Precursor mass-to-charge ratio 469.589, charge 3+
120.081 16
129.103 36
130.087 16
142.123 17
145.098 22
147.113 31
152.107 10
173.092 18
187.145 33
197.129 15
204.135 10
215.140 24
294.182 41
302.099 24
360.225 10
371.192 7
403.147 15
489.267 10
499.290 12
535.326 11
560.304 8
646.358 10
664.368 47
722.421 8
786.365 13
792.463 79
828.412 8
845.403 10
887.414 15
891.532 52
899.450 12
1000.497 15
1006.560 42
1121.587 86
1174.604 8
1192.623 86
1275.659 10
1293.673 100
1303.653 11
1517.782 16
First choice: LTADDVKEQIFK
ID confidence: 99%
Calculated mass: 1405.7453 Da | Species: Spodoptera frugiperda | Precursor neutral mass: 1405.745 Da | Residues the ladder does not order: none
Matched peaks:
120.081,imm. F
129.103,y1-H2O
130.087,y1-NH3
145.098,int(TA-CO)
147.113,y1
173.092,int(TA)
187.145,a2
197.129,b2-H2O
204.135,y3^2
215.140,b2
294.182,y2
302.099,int(ADD)
371.192,int(EQI)
403.147,int(TADD)
499.290,int(KEQI)
535.326,y4
646.358,y5-H2O
664.368,y5
792.463,y6
891.532,y7
1000.497,b9
1006.560,y8
1121.587,y9
1174.604,y10-H2O
1192.623,y10
1275.659,y11-H2O
1293.673,y11

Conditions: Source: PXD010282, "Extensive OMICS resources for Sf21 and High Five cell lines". The study's record names Spodoptera frugiperda and Trichoplusia ni. The sample: strain: High Five; material: cells; extract: tryptic peptides, high pH reversed-phase prefractionated; method: MaxQuant Andromeda peak list, HCD FTMS. Protein cleavage by trypsin. Where isotope peaks gave a fragment's charge, it was converted to its singly charged m/z.